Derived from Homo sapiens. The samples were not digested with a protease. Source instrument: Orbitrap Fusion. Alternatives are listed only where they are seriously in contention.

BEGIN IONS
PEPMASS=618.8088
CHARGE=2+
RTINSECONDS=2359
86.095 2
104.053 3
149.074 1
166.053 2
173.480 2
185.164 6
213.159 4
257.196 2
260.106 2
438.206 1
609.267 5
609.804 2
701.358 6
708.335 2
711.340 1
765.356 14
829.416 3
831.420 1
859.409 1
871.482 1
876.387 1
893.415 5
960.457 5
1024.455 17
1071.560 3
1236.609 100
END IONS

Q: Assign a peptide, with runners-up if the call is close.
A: LVMQGVSRAEM[Oxidation]
Probability: 0.99

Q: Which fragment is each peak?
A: imm(L/I) = 86.095 | imm(M) = 104.053 | y1 = 166.053 | a2 = 185.164 | b2 = 213.159 | y8-H2O++ = 438.206 | y5 = 609.267 | p-H2O++ = 609.804 | y7-CH4SO = 701.358 | y6 = 708.335 | y7 = 765.356 | y8-CH4SO = 829.416 | b8 = 871.482 | y8-NH3 = 876.387 | y8 = 893.415 | y9-CH4SO = 960.457 | y9 = 1024.455 | b10 = 1071.560 | p = 1236.609

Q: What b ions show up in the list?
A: b2, b8 and b10.

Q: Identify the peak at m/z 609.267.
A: m/z 609.267 is y5: the last 5 residues (SRAEM), charge 1+.

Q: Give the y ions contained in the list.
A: y1, y5, y6, y7, y8 and y9.